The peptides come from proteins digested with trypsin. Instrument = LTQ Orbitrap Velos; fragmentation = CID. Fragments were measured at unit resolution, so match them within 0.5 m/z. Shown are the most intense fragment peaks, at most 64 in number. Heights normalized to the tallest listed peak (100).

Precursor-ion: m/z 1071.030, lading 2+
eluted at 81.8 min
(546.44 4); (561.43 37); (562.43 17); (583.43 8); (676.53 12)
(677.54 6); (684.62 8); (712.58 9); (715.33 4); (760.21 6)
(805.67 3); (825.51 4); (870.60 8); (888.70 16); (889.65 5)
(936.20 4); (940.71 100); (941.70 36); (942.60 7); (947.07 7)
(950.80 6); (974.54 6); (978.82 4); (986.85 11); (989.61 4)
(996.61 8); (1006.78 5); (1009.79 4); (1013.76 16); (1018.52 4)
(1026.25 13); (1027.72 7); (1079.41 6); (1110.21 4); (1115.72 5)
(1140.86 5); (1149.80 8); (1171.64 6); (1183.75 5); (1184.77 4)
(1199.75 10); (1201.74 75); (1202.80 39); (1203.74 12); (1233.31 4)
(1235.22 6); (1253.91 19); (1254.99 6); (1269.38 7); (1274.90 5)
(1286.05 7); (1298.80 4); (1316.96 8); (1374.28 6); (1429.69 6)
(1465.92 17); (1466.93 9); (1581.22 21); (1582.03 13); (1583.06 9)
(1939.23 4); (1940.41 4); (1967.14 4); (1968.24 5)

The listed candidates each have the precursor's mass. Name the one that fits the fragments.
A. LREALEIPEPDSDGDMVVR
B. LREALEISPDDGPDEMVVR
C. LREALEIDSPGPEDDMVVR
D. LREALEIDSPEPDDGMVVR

Which one? D, LREALEIDSPEPDDGMVVR. Matching b and y ions: 10 for A, 10 for B, 12 for C and 17 for D.

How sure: 0.99
Identified fragments:
y(5) 561.43
y(5) 13C 562.43
b(5) 583.43
y(6) 676.53
y(6) 13C 677.54
a(6) 684.62
b(6) 712.58
y(8)-18 870.60
y(8) 888.70
y(8) 13C 889.65
b(8) 940.71
b(8) 13C 941.70
b(9)-18 1009.79
b(9) 1027.72
y(11)-18 1183.75
y(11) 1201.74
y(11) 13C 1202.80
b(11) 1253.91
b(11) 13C 1254.99
y(12)-18 1298.80
y(12) 1316.96
b(13) 1465.92
b(13) 13C 1466.93
a(18) 1939.23
b(18) 1967.14
b(18) 13C 1968.24